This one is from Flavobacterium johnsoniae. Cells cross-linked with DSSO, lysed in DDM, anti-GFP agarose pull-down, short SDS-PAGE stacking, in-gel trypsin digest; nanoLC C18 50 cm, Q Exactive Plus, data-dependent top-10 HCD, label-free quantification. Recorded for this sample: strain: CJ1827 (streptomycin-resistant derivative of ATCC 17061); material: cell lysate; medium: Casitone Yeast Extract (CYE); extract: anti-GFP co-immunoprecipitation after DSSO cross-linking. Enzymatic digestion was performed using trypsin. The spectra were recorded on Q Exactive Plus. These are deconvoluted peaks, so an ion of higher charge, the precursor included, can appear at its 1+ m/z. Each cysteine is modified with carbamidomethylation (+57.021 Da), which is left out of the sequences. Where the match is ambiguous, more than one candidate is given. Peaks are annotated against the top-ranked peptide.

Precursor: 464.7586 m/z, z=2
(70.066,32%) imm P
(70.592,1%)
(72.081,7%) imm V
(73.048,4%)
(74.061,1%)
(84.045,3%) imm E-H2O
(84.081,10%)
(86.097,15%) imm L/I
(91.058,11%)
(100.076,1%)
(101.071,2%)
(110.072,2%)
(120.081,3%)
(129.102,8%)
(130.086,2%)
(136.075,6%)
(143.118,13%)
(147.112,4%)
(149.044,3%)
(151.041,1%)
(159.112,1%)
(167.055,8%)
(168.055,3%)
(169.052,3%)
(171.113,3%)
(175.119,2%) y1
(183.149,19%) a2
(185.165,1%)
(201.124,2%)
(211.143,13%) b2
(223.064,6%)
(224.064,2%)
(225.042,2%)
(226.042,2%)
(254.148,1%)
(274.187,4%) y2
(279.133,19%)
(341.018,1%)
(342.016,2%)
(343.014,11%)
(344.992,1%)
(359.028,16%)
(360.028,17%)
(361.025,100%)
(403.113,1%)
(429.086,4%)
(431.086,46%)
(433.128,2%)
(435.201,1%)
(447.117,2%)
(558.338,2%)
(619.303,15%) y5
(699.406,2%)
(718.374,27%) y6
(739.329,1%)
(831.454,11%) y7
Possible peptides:
- PLVSEEVR, firm, 98%
PTMs: none
Molecular formula: C40H69N11O14
Error: +0.1 ppm
Matched intensity: 30%
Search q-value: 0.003
Source protein: Pimeloyl-ACP methyl ester carboxylesterase (SAMN05444388_10436, A0A1M5M5C2)
Protein's organism: Flavobacterium johnsoniae
Measured neutral mass: 927.503 Da